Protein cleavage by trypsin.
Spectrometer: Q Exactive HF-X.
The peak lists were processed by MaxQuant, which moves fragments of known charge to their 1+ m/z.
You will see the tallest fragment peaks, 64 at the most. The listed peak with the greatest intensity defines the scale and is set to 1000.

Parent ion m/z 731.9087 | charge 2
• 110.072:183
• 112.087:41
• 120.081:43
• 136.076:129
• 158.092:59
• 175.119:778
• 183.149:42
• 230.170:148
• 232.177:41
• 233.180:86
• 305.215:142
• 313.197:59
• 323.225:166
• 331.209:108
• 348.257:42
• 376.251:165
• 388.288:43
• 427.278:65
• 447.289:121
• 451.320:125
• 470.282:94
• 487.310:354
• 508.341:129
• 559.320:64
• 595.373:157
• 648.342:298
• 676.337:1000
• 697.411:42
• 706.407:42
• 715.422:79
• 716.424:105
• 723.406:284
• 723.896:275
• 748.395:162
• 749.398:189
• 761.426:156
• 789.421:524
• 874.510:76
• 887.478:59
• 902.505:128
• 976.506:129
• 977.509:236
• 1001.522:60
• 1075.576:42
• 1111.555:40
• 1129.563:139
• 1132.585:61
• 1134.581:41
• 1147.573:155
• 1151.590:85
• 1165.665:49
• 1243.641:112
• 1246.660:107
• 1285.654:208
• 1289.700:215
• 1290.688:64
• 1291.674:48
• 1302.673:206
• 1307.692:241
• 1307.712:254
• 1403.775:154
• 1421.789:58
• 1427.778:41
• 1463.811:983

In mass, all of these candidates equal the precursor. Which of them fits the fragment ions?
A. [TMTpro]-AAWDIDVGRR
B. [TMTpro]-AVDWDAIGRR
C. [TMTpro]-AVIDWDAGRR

A ([TMTpro]-AAWDIDVGRR). Matches among the b and y ions: 8 for A, 5 for B and 5 for C.

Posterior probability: 0.99
Peaks accounted for: y1 175.119 | y4 487.310 | y6 715.422 | b1 376.251 | b2 447.289 | b4 748.395 | b6 976.506 | b7 1075.576 | y1-NH3 158.092 | y4-NH3 470.282 | y6-H2O 697.411 | a1 348.257 | internal VGR 313.197 | Imm-R-NH3 112.087 | intact tag 305.215